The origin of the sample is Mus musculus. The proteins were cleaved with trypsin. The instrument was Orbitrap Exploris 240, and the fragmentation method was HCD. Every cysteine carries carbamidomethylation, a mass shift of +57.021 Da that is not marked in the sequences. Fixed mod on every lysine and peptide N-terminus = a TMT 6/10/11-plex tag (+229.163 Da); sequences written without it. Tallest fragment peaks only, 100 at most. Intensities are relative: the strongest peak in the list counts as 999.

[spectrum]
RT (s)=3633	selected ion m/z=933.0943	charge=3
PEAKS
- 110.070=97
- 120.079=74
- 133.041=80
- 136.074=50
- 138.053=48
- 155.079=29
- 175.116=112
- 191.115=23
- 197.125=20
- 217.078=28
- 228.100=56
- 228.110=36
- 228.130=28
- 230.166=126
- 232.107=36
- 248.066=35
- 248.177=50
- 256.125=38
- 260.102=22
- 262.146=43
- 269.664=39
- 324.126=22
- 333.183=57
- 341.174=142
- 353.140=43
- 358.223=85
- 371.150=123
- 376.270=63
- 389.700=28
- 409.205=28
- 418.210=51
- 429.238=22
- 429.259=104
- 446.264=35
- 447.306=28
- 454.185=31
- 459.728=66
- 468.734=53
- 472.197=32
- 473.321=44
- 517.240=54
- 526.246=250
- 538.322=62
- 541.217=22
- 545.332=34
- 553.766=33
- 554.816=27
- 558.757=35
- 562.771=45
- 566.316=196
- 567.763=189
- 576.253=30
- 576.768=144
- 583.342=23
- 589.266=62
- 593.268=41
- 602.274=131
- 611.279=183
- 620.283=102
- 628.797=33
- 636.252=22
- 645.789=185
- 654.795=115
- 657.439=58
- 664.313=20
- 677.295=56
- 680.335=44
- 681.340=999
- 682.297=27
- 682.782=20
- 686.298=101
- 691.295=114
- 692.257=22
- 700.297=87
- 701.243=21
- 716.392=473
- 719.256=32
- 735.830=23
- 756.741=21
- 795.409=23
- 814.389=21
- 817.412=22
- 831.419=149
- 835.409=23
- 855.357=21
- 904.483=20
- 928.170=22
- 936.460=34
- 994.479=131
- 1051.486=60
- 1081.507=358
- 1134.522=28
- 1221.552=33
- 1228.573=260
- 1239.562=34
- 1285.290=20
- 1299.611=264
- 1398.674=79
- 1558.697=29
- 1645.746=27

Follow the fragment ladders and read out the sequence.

Given a precursor m/z of 933.0943 and a charge of 3+, the neutral mass equals 2796.261 Da.

y ladder, read from the C-terminal end, beginning with water plus a proton (19.018):
y1 175.116: +156.098 = R
y2 262.146: +87.030 = S
y3 333.183: +71.037 = A
y4 446.264: +113.081 = L/I
y5 545.332: +99.068 = V
y7 716.392: +171.060 = a gap that could be G + N
y8 831.419: +115.027 = D
y9 994.479: +163.060 = Y
y10 1081.507: +87.028 = S
y11 1228.573: +147.066 = F
y12 1299.611: +71.038 = A
y13 1398.674: +99.063 = V
y14 1558.697: +160.023 = C(+57.02)
y15 1645.746: +87.049 = S
Beyond the last y ion, up to the whole peptide (MH+): 1151.52 = a gap that this step does not resolve

b series | from N-terminus | start H+ (1.007):
b1 358.223: +357.216 = Q with the terminal +229.16
b2 429.259: +71.036 = A
b3 566.316: +137.057 = H
b4 681.340: +115.024 = D
b6 835.409: +154.069 = a gap that could be G + P
b7 936.460: +101.051 = T
b8 1051.486: +115.026 = D
b10 1239.562: +188.076 = a gap that could be G + M, or S + T

The complement of y 1645.746 lies 101.04 from b 1051.486: T

From these steps alone: QAHD{154.069}TDTSCVAFSYD{171.060}VLASR. Each L may be isoleucine.

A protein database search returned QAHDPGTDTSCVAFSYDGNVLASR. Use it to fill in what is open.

The gap of 154.069 is PG, calculated 154.074.
The gap of 171.060 is GN, calculated 171.064.
The whole peptide comes to 2796.298 Da, against 2796.261 measured.

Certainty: 0.99
What each peak is: b4 = 681.340, y7 = 716.392, y10 = 1081.507, y12 = 1299.611, y11 = 1228.573, b8(2+) = 526.246, b3 = 566.316, b9-18(2+) = 567.763, b10-18(2+) = 611.279, y8 = 831.419, b9(2+) = 576.768, b4(2+) = 341.174, y9 = 994.479, cleaved tag = 230.166, internal DPGT = 371.150, b11-18(2+) = 691.295, y1 = 175.116, b2 = 429.259, b10(2+) = 620.283, immonium H = 110.070, b11(2+) = 700.297, b1 = 358.223, immonium C(cam) = 133.041, y13 = 1398.674, immonium F = 120.079, b7-18(2+) = 459.728, a3 = 538.322, b8 = 1051.486, y3 = 333.183, b8-18(2+) = 517.240, b7(2+) = 468.734, b6(2+) = 418.210, immonium Y = 136.074, y2 = 262.146, internal PGT = 256.125, internal CV-28 = 232.107, internal SC = 248.066, y4 = 446.264, b7 = 936.460, y5 = 545.332, b10 = 1239.562, b10-18 = 1221.552, internal PGTDT = 472.197, internal PG = 155.079, y14 = 1558.697, b6-18(2+) = 409.205, b5(2+) = 389.700, b9-18 = 1134.522, internal TD = 217.078, y15 = 1645.746, b6 = 835.409, internal AHD = 324.126, internal CV = 260.102, y4-17 = 429.238, y8-17 = 814.389, b4-17 = 664.313